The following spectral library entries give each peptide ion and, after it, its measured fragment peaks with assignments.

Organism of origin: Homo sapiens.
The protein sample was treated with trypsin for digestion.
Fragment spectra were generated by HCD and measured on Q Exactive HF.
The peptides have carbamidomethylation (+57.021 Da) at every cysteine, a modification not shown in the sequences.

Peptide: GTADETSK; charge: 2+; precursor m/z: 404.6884
113.071 108
129.092 34
129.102 302 y1-H2O
130.086 168 y1-NH3
131.082 195 a2
133.061 57
141.066 64 b2-H2O
145.097 41
147.113 410 y1
158.093 47
159.077 143 b2
173.055 53
175.119 206
187.144 104
190.083 89
204.135 53
212.103 52 b3-H2O
213.088 43
215.139 79
216.135 41 y2-H2O
217.433 133
231.097 34
234.145 230 y2
240.097 47
240.134 64
241.082 38
258.144 97
276.157 106
291.130 83
307.009 999
335.193 73 y3
386.199 194
387.187 739
395.683 75 parent-H2O²⁺
446.228 38 y4-H2O
464.235 72 y4
520.236 40
565.238 69
579.263 140 y5
650.298 264 y6
Conf.: firm